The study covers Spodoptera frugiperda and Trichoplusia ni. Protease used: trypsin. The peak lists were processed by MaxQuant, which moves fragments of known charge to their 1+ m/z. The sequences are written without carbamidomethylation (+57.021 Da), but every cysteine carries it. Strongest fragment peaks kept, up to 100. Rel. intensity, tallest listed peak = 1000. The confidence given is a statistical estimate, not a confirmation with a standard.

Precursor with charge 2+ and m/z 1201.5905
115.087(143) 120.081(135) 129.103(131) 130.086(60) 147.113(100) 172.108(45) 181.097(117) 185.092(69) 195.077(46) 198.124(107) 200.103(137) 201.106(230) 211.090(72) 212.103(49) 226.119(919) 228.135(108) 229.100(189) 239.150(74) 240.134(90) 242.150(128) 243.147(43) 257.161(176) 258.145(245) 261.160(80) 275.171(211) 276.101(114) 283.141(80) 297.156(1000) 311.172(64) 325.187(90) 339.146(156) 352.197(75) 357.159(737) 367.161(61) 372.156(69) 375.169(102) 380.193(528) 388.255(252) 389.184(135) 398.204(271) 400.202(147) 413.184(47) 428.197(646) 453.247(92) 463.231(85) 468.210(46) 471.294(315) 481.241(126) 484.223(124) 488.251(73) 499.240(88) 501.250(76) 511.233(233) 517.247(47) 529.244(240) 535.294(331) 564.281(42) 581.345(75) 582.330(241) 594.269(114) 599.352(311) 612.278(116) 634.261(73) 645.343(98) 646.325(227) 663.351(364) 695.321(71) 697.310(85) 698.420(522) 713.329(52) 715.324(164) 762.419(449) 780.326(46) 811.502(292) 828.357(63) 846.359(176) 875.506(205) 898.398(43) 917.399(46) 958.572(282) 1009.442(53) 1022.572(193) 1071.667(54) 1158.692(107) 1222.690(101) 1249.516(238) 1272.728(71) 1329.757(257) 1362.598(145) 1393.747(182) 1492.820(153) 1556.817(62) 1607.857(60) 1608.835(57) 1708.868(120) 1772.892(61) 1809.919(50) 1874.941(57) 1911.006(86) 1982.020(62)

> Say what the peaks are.
147.113,y1 +K
275.171,y2 +Q
388.255,y3 +L
535.294,y4 +M(ox)
663.351,y5 +Q
762.419,y6 +V
875.506,y7 +I
1022.572,y8 +F
1222.690,y10 +SL
1393.747,y12 +GN
1556.817,y13 +Y
1772.892,y15 +TD
229.100,b2 +MP
357.159,b3 +Q
428.197,b4 +A
529.244,b5 +T
846.359,b8 +TTD
1009.442,b9 +Y
129.103,y1-H2O
130.086,y1-NH3
257.161,y2-H2O
258.145,y2-NH3
471.294,y4-CH4SO
599.352,y5-CH4SO
646.325,y5-NH3
698.420,y6-CH4SO
811.502,y7-CH4SO
958.572,y8-CH4SO
1158.692,y10-CH4SO
1272.728,y11-CH4SO
1329.757,y12-CH4SO
1492.820,y13-CH4SO
1982.020,y18-CH4SO
211.090,b2-H2O
339.146,b3-H2O
511.233,b5-H2O
612.278,b6-H2O
713.329,b7-H2O
828.357,b8-H2O
1249.516,b12-H2O
1362.598,b13-H2O
201.106,a2
400.202,a4
501.250,a5
297.156,internal PQA
375.169,internal VQM(ox)
389.184,internal QM(ox)L
398.204,internal PQAT
488.251,internal IVQM(ox)
517.247,internal QM(ox)LQ
120.081,imm F

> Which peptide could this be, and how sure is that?
MPQATTTDYGNSLFIVQM(ox)LQK
Posterior probability: 0.99

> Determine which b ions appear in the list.
b2, b3, b4, b5, b8 and b9.

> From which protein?
Spectrin beta chain, non-erythrocytic 2 (LOC118267743, A0A9R0DMT1, Spodoptera frugiperda), residues 1506 to 1526 (shared; other genes: 1).

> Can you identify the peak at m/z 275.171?
The peak at m/z 275.171 comes from y2, that is, the last 2 residues (QK), charge 1+.